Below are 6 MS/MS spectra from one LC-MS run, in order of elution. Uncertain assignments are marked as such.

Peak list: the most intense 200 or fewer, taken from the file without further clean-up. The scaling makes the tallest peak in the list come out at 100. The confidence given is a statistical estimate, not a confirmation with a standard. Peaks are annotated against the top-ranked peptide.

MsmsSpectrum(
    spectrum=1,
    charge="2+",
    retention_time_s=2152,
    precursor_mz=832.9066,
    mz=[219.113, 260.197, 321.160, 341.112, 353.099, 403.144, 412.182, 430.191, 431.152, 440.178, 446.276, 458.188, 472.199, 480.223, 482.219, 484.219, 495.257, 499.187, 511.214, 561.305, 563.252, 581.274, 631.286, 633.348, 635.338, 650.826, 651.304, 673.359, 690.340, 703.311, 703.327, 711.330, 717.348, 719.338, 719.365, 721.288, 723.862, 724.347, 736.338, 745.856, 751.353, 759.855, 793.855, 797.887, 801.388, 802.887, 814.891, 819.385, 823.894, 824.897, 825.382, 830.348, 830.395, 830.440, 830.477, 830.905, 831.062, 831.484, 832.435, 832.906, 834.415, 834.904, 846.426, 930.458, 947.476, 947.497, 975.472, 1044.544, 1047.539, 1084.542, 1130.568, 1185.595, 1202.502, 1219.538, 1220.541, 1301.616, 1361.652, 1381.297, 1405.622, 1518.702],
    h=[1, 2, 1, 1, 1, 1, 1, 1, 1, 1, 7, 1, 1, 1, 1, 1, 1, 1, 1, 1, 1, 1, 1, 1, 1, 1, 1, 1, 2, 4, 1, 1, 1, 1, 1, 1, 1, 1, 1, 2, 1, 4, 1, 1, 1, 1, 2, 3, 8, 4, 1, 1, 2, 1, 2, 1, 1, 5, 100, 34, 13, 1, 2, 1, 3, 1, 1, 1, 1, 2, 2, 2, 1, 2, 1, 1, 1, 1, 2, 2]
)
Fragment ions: [(260.197, "y2 +LK"), (446.276, "y3 +W"), (561.305, "y4 +D"), (690.340, "y5 +E"), (819.385, "y6 +E"), (947.476, "y7 +K"), (1084.542, "y8 +H"), (1185.595, "y9 +T"), (723.862, "y11++ +FN"), (219.113, "b2 +AF"), (480.223, "b4 +FN"), (581.274, "b5 +T"), (846.426, "b7 +HK"), (975.472, "b8 +E"), (1219.538, "b10 +ED"), (1405.622, "b11 +W"), (703.311, "b11++"), (1518.702, "b12 +L"), (759.855, "b12++"), (801.388, "y6-H2O"), (930.458, "y7-NH3"), (563.252, "b5-H2O"), (1202.502, "b10-NH3"), (751.353, "b12-NH3++"), (823.894, "prec-H2O++"), (832.906, "prec++"), (1220.541, "b10 isotope")]
Peptide call: AFFNTHKEEDWLK
Confidence: 99%
Competing matches: -
Modifications: none
Molecular formula: C78H109N19O22
Precursor mass error: -0.5 ppm
Measured neutral mass: 1663.799 Da

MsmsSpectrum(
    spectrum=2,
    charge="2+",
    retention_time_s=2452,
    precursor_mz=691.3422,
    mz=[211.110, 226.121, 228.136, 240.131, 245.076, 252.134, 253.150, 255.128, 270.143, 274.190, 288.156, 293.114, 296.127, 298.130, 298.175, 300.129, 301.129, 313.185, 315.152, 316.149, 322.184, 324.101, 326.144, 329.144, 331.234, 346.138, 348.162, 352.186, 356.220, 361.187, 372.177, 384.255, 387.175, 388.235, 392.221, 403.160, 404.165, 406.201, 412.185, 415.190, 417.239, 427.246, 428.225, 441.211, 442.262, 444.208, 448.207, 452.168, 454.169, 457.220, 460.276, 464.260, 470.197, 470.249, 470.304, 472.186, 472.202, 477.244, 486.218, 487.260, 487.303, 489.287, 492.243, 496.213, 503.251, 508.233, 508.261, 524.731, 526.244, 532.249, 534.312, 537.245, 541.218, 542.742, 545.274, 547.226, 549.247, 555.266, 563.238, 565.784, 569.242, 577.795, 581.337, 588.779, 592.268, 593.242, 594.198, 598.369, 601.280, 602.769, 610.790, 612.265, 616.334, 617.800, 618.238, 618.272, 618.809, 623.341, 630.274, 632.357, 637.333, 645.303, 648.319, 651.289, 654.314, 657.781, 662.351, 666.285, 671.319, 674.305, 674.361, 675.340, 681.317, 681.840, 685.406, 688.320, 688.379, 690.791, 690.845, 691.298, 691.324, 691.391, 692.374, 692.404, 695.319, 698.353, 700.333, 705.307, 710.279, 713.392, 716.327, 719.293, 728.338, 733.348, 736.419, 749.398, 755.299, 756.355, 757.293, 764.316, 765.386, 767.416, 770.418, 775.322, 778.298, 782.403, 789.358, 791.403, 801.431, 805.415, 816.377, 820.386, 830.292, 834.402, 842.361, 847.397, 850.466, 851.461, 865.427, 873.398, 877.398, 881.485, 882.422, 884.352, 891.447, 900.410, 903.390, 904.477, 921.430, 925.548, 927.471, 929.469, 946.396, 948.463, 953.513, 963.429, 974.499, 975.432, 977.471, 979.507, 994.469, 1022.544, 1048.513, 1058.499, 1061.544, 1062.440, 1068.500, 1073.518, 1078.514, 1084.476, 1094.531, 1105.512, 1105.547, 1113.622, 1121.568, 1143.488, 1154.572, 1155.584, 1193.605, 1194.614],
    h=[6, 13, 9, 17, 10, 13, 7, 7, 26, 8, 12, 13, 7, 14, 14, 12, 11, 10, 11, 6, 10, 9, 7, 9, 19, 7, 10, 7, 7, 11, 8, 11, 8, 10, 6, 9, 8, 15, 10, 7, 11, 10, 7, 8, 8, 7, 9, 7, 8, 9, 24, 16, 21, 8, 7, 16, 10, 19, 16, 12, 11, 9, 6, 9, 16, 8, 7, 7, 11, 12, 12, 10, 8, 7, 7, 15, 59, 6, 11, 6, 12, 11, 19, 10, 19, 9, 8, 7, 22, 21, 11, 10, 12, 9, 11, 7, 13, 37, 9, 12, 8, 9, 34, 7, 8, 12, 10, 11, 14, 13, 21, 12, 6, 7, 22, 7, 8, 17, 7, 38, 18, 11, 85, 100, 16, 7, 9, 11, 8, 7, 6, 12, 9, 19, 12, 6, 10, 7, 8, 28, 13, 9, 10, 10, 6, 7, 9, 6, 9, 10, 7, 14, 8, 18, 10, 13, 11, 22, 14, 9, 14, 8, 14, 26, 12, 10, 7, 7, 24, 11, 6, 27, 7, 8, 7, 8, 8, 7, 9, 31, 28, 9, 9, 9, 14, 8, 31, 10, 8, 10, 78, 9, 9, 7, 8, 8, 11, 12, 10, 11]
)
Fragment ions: [(331.234, "y3 +IAK"), (460.276, "y4 +E"), (623.341, "y5 +Y"), (736.419, "y6 +I"), (850.466, "y7 +N"), (979.507, "y8 +E"), (1094.531, "y9 +D"), (1193.605, "y10 +V"), (288.156, "b3 +STV"), (442.262, "y4-H2O"), (270.143, "b3-H2O"), (1194.614, "y10 isotope")]
Peptide call: STVDENIYEIAK
Confidence: 90%
Competing matches: -
Modifications: none
Molecular formula: C60H96N14O23
Precursor mass error: -5.4 ppm
Measured neutral mass: 1380.670 Da

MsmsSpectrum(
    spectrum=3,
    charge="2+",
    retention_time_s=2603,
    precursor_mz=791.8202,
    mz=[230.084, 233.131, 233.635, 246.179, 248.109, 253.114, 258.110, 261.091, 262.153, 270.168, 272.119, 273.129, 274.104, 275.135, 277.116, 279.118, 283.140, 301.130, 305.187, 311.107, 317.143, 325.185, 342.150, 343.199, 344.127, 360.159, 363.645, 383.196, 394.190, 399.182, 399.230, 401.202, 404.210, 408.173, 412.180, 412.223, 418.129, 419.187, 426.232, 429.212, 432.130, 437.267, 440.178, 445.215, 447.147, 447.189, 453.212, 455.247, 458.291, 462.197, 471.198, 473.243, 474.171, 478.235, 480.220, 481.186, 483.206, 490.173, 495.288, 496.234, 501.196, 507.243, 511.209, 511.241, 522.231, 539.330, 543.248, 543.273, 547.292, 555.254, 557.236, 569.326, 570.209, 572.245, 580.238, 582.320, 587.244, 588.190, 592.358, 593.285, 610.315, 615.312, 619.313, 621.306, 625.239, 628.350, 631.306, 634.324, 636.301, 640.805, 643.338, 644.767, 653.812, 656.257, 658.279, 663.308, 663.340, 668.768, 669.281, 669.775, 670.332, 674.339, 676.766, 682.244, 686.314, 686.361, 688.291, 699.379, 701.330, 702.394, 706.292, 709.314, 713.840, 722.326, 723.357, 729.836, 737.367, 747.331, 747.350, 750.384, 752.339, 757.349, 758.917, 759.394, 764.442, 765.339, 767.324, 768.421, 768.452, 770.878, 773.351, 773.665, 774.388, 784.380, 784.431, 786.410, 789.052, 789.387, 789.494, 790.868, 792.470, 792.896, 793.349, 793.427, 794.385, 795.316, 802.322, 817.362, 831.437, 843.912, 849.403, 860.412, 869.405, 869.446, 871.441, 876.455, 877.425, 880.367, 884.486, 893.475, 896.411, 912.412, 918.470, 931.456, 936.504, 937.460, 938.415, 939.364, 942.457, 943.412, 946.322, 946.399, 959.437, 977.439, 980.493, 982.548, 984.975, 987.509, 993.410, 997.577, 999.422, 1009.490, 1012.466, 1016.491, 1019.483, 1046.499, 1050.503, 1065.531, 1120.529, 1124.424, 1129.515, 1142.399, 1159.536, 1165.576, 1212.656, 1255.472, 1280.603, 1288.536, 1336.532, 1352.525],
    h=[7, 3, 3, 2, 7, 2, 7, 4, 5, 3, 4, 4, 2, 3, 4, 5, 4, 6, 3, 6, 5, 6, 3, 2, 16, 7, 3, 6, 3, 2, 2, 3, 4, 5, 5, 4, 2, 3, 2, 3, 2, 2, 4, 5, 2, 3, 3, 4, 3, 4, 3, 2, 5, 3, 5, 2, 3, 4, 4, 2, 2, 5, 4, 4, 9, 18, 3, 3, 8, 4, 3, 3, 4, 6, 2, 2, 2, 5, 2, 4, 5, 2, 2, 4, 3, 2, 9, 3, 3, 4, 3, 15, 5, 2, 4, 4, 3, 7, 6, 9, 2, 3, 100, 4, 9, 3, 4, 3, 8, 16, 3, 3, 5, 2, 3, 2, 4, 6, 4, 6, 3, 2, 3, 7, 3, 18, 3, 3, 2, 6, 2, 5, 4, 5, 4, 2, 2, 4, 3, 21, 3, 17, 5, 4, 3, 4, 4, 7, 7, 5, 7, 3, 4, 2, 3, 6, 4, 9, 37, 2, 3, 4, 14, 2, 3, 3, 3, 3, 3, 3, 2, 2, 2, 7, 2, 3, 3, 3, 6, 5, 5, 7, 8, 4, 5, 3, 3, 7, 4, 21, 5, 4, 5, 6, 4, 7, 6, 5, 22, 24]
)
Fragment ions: [(522.231, "y4"), (765.339, "y6 +GW"), (880.367, "y7 +D"), (1124.424, "y9 +DE"), (1255.472, "y10 +M"), (1352.525, "y11 +P"), (676.766, "y11++"), (747.331, "y6-H2O"), (644.767, "y11-CH4SO++"), (344.127, "int. PMD")]
Peptide call: VMPMDEDGWEM[Oxidation]AR
Confidence: 99%
Competing matches: -
Modifications: oxidation on M11
Molecular formula: C65H99N17O23S3
Precursor mass error: -0.2 ppm
Measured neutral mass: 1581.626 Da

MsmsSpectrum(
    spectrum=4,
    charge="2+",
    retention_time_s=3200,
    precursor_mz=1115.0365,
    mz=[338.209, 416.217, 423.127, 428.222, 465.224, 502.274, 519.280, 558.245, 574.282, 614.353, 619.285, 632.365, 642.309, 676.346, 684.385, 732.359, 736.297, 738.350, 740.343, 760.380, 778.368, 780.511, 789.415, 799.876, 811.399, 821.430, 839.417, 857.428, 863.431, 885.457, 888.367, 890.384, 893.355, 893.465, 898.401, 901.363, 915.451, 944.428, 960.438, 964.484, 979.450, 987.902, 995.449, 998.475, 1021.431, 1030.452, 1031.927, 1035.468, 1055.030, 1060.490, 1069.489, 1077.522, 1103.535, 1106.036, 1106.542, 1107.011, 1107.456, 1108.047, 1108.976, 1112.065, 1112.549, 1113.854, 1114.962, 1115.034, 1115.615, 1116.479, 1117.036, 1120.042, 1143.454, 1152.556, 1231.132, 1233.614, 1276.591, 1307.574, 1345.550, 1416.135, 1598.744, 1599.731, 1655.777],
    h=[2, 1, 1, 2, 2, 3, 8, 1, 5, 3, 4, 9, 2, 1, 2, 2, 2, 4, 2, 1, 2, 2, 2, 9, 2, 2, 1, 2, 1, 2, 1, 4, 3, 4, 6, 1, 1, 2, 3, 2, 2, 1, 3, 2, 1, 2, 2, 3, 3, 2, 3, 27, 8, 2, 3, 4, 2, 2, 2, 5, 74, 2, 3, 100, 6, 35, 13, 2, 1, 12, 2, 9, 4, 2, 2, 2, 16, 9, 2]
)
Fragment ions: [(738.350, "y7"), (1077.522, "y10 +PEI"), (1233.614, "y12 +GV"), (1655.777, "y16"), (574.282, "b6"), (1152.556, "b12"), (1060.490, "y10-NH3"), (732.359, "y14-H2O++"), (979.450, "b10-NH3"), (1035.468, "b11-H2O"), (1106.036, "prec-H2O++"), (1106.542, "prec-NH3++"), (1115.034, "prec++"), (416.217, "int. SQLS")]
Peptide call: TSGSQLSSTFGVPEISEGGFNK
Confidence: 60%
Competing matches: -
Measured neutral mass: 2228.058 Da

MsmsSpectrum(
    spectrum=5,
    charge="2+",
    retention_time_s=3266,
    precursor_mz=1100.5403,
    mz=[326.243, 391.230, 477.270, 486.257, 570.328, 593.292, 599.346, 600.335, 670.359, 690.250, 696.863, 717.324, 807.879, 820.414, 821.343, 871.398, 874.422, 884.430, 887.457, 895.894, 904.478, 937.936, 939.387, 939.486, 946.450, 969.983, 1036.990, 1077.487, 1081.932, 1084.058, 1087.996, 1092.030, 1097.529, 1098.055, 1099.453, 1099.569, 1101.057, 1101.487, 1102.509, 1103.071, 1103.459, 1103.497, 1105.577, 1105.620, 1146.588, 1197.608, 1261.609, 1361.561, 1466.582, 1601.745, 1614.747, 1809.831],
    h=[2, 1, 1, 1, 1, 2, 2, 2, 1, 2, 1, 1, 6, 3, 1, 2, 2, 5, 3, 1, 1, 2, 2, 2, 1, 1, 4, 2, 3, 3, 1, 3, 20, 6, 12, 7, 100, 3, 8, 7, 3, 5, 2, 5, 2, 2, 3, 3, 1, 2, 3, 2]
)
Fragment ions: [(391.230, "y3 +PFK"), (1261.609, "y11"), (1601.745, "y14 +PEN"), (937.936, "y17++ +SGE"), (326.243, "b3 +LVI"), (599.346, "b6 +SGE"), (939.486, "b9 +PEN"), (1809.831, "b17"), (1197.608, "y11-CH4SO"), (1092.030, "prec-NH3++")]
Peptide call: LVISGEPENPM[Oxidation]NPWGATPFK
Confidence: 60%
Competing matches: -
Measured neutral mass: 2199.066 Da

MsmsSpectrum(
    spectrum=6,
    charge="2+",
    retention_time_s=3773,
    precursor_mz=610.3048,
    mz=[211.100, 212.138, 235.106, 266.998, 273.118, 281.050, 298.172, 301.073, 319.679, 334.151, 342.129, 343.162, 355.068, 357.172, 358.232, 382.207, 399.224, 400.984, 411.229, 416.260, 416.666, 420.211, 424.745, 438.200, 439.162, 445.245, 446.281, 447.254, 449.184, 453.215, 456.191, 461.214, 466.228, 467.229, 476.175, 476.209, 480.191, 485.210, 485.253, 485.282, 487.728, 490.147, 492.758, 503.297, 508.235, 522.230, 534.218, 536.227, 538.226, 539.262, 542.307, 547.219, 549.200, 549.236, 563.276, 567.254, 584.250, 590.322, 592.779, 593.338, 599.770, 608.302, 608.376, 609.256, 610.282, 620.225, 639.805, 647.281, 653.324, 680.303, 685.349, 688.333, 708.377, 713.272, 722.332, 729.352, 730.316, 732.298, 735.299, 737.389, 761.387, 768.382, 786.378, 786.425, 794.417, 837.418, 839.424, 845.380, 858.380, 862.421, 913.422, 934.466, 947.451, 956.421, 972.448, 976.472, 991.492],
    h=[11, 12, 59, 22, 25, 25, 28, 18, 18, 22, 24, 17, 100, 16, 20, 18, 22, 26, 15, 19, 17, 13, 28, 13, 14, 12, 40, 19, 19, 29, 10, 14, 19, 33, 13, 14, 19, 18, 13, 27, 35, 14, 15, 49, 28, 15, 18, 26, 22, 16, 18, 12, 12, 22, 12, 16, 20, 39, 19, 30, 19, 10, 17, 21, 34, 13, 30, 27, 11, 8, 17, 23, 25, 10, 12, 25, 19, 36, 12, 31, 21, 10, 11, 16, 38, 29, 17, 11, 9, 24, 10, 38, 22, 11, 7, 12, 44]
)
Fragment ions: [(446.281, "y3 +WIK"), (593.338, "y4 +F"), (708.377, "y5 +D"), (837.418, "y6 +E"), (934.466, "y7 +P"), (991.492, "y8 +G"), (487.728, "y8-NH3++")]
Peptide call: DLGPEDFWIK
Confidence: 90%
Competing matches: -
Modifications: none
Molecular formula: C58H82N12O17
Precursor mass error: +2.4 ppm
Measured neutral mass: 1218.595 Da

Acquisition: The sample was obtained from Arabidopsis thaliana. Digestion enzyme: trypsin. The instrument in this experiment was maXis.